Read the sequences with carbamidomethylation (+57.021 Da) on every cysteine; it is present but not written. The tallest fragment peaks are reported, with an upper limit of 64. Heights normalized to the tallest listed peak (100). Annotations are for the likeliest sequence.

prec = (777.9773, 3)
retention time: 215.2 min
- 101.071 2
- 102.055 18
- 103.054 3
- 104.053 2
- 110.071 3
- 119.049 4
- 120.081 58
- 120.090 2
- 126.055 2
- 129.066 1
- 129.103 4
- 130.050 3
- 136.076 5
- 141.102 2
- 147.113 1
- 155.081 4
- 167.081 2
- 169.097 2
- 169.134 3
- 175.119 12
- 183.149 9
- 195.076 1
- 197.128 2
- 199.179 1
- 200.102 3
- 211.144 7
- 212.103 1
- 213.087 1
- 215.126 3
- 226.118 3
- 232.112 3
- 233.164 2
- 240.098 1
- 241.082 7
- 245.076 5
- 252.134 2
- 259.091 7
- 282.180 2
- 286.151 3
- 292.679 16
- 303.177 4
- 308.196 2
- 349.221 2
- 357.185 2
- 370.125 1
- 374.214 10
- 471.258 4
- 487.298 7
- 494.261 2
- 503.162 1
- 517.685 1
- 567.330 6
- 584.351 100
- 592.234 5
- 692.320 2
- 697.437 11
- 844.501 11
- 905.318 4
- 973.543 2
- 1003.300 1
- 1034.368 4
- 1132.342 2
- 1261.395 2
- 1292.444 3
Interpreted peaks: {"y1 +R": 175.119, "y2 +Q": 303.177, "y3 +A": 374.214, "y4 +L": 487.298, "y5 +P": 584.351, "y5^2": 292.679, "y6 +I": 697.437, "y6^2": 349.221, "y7 +F": 844.501, "y8 +E": 973.543, "y2-NH3": 286.151, "y3-NH3": 357.185, "y5-NH3": 567.330, "b5-H3PO4": 592.234, "b8-H3PO4": 1003.300, "b9-H3PO4": 1132.342, "b10-H3PO4": 1261.395, "a2": 199.179, "int. IP-CO": 183.149, "int. AQ": 200.102, "int. IP": 211.144, "int. EE-H2O": 241.082, "int. ED": 245.076, "int. EE": 259.091, "int. PLA": 282.180, "int. EDEE": 503.162, "Q immonium": 101.071, "E immonium": 102.055, "F immonium": 120.081}
Best candidate: LLS[+79.9663]S[+79.9663]ES[+79.9663]EDEEEFIPLAQR
Confidence: fairly confident
Elemental formula: C90H145N22O44P3
Calculated mass: 2330.8998 Da
Error: +4.4 ppm
Intensity explained: 79%
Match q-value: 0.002

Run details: Sample origin: Homo sapiens. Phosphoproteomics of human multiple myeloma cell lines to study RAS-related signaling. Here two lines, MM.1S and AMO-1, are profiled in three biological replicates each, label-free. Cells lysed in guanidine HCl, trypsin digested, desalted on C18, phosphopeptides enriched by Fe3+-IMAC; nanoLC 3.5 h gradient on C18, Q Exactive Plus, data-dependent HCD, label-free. The sample: health: multiple myeloma; strain: AMO-1; extract: phosphopeptide enrichment (Fe3+-IMAC). The enzyme used for digestion was trypsin. Mass spectrometer Q Exactive Plus, fragmentation HCD.